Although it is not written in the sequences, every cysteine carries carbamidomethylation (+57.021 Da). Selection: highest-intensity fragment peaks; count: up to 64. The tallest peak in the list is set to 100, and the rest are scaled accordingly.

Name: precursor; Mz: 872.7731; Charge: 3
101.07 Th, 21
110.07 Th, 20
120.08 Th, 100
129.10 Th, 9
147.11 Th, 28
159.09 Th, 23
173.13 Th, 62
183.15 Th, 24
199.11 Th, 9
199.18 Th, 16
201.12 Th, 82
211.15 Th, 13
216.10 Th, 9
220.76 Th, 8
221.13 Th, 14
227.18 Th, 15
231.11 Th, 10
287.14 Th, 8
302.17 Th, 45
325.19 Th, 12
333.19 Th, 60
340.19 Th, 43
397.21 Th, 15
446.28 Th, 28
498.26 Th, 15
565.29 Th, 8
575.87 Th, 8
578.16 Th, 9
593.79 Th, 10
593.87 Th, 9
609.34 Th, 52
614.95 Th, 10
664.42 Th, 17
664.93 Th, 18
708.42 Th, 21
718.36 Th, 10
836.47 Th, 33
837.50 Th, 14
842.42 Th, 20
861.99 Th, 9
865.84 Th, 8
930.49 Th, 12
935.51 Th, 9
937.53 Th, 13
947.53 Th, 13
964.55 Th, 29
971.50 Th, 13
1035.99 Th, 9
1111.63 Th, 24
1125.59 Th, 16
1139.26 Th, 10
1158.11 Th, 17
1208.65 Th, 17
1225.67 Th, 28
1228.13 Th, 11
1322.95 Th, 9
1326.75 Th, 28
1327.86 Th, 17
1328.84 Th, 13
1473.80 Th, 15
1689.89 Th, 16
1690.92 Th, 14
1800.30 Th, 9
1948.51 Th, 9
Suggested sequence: SLTPLEGTQDTFTNFQQVYLWK (prob. 90%)
Modifications: none
Molecular formula: C121H178N28O37
Bonds covered: 7 of 21
Source protein: Thyroglobulin (TG, P01266)
Observed mass: 2615.297 Da
Fragment annotation:
147.11 y1
333.19 y2
446.28 y3
609.34 y4
836.47 y6
201.12 b2
302.17 b3
129.10 y1-H2O
173.13 a2
287.14 internal-GTQ
340.19 internal-PLE
101.07 Q immonium
120.08 F immonium
159.09 W immonium

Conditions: The sample was prepared from Homo sapiens. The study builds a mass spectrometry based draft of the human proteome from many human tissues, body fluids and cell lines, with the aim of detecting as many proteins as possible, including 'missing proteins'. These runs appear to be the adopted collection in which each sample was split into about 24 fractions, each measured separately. Peptides were generated by digestion with trypsin. Fragmentation was carried out by HCD.